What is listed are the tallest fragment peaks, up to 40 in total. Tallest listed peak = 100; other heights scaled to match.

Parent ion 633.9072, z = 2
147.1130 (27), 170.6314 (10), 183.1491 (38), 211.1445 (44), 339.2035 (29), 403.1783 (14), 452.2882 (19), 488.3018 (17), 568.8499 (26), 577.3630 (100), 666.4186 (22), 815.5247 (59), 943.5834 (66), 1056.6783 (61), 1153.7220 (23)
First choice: LPLQTLIDILK (99%)
PTMs: none; Calculated mass: 1265.7959 Da; Precursor mass error: +3.1 ppm; Explained intensity: 82%; Bonds covered: 6 of 10; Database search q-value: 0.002; Observed mass: 1265.800 Da
Fragment ions: y10++ at 577.3630, y8+ at 943.5834, y7+ at 815.5247, b2+ at 211.1445, a2+ at 183.1491, int(PLQ) at 339.2035, y1+ at 147.1130, y10-NH3++ at 568.8499, y10+ at 1153.7220, b6+ at 666.4186, b4+ at 452.2882

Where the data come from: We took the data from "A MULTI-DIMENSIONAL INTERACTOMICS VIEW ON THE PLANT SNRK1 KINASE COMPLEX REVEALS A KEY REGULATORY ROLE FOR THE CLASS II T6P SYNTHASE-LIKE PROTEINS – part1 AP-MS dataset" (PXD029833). Sample organism: Arabidopsis thaliana. The digestion used trypsin.